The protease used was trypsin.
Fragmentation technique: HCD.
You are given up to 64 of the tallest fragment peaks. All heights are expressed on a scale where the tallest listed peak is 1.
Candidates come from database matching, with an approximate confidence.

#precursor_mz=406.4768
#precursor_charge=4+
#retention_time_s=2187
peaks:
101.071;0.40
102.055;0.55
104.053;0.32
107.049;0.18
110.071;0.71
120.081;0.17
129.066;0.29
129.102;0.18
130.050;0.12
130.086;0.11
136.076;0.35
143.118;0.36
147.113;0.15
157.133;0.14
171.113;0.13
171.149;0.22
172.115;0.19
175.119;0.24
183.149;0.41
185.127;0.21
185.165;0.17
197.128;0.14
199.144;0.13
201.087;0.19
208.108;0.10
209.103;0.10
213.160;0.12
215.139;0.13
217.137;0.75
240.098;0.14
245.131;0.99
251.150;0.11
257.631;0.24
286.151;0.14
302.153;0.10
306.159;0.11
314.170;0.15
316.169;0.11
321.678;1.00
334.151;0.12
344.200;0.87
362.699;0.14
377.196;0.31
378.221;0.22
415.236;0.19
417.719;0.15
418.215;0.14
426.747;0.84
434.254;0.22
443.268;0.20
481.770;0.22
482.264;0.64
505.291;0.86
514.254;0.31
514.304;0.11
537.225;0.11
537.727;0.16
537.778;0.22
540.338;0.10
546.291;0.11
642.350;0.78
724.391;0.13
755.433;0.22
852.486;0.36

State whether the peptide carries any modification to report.
No reportable modification.

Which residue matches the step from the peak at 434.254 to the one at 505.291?
Between the peaks lies a gap of 71.037, matching alanine (A), for which the residue mass is 71.037.

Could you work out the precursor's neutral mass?
The neutral mass is 1621.878 Da, from (m/z − 1.00728) × 4.

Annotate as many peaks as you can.
y1 147.113; y3 434.254; y4 505.291; y5 642.350; y5++ 321.678; y6 755.433; y6++ 378.221; y7 852.486; y7++ 426.747; b2 245.131; b3 344.200; b4 443.268; b5 514.304; y1-H2O 129.102; y1-NH3 130.086; y8-NH3++ 482.264; y9-H2O++ 546.291; a2 217.137; int. VA-CO 143.118; int. VA 171.113; int. VV-CO 171.149; int. LV-CO 185.165; int. VV 199.144; int. AE 201.087; int. HA 209.103; int. LV 213.160; int. LH 251.150; imm. Q 101.071; imm. E 102.055; imm. M 104.053; imm. H 110.071

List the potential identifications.
MLVVAEQPLHAMRK [firm]